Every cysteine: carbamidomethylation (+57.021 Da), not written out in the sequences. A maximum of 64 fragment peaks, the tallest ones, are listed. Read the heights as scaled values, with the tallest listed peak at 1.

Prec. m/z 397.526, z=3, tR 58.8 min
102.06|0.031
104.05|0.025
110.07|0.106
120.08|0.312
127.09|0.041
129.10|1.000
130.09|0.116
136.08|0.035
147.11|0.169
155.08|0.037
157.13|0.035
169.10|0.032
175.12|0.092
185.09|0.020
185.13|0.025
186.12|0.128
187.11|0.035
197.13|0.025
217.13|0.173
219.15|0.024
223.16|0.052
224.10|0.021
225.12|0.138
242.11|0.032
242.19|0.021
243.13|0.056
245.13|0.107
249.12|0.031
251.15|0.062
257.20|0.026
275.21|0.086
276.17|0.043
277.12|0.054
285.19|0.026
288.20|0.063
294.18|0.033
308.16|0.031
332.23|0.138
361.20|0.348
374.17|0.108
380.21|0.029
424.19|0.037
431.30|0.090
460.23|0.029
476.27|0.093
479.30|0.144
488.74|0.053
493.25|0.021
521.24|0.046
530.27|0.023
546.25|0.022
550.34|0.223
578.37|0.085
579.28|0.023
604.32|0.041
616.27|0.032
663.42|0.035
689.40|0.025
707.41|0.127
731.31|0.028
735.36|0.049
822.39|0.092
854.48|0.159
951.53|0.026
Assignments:
y1 +R	175.12
y2 +W	361.20
y4 +KD	604.32
y5 +M	735.36
y6 +S	822.39
y7²⁺ +P	460.23
y8²⁺ +G	488.74
y9²⁺ +D	546.25
a2	187.11
imm. M	104.05
Assignment: VDGPSMKDWR (confidence 90%)
Explained intensity: 14%
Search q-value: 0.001
Protein match: Glyceraldehyde-3-phosphate dehydrogenase (DPMN_123012, A0A9D4GTI0)
Position in protein: 188-197
Observed mass: 1189.556 Da
Residues whose order the peaks leave open: K7-D8

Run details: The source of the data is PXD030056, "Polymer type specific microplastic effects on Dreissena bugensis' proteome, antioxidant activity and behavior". The sample comes from Dreissena rostriformis bugensis. Proteolytic enzyme: trypsin. The instrument was Q Exactive HF-X.